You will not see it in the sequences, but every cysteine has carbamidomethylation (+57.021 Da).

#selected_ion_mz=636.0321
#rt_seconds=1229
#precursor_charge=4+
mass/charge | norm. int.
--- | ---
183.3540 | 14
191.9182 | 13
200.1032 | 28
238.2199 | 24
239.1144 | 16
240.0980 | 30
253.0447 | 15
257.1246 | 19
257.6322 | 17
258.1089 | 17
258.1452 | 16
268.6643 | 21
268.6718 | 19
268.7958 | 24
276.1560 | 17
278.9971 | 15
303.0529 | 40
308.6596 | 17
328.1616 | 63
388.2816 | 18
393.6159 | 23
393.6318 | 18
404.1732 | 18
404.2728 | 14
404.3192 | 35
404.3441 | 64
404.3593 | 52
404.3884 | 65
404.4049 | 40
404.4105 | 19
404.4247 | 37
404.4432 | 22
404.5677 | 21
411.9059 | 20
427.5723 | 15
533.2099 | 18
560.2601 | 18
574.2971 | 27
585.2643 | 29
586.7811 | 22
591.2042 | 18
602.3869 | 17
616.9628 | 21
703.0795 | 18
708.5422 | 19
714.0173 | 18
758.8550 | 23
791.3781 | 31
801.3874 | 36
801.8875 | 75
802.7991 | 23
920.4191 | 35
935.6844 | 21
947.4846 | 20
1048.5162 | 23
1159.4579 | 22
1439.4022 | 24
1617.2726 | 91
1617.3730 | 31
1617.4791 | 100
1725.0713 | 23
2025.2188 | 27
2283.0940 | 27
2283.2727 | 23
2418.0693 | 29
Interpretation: AQQQEEQGS(+79.97)VNDVKEEEKEEK
Probability correct: 0.90
Formula: C99H162N29O47P; Explained intensity: 17%; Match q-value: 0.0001; Residues the ladder does not order: A1-Q2, Q4-E5, E6-D12, E16-E19, E20-K21
Marked peaks: 328.1616: b(3) | 801.3874: y(14)-H3PO4 2+ | 920.4191: y(7) | 791.3781: y(6) | 585.2643: b(5) | 200.1032: b(2) | 574.2971: y(9) 2+ | 1048.5162: y(8) | 276.1560: y(2) | 258.1452: y(2)-H2O

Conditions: The sample material stems from Homo sapiens. The sample: strain: U2OS expressing HA-RelA; material: HA-RelA immunoprecipitate from cell lysate; genotype: stable HA-RelA expression; extract: TiO2 phosphopeptide enrichment; medium: DMEM with 10% fetal bovine serum. Peptides were generated by digestion with trypsin. The instrument in this experiment was Q Exactive HF; ions were fragmented by CID.